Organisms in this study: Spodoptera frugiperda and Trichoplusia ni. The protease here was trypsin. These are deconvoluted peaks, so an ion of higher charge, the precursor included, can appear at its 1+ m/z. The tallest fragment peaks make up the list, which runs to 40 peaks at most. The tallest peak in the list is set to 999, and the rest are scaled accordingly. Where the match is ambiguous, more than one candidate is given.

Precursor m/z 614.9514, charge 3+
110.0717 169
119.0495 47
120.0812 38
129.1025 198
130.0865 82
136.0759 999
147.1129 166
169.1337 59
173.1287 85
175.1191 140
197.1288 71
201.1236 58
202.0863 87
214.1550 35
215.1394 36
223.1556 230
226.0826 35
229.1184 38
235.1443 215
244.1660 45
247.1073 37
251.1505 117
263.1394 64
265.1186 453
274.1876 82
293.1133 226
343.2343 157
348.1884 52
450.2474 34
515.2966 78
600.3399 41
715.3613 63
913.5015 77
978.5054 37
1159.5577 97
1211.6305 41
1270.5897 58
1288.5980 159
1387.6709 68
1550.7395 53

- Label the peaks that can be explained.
  129.10  y1-H2O
130.09  y1-NH3
136.08  imm. Y
147.11  y1
169.13  internal PV-CO
197.13  internal PV
201.12  internal VE-CO
229.12  internal VE
235.14  internal YV-CO
263.14  internal YV
265.12  a2
293.11  b2
343.23  y3
600.34  y5
715.36  y6
1159.56  y10
1270.59  y11-H2O
1288.60  y11
1387.67  y12
1550.74  y13

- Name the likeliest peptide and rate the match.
  YEYVENDSKDEQPVK
Confidence: high

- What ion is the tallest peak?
  m/z 136.0759: imm. Y, the immonium ion of tyrosine.

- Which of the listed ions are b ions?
  b2.

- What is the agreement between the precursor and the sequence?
  Calculated m/z 614.9513 implies an error of +0.2 ppm.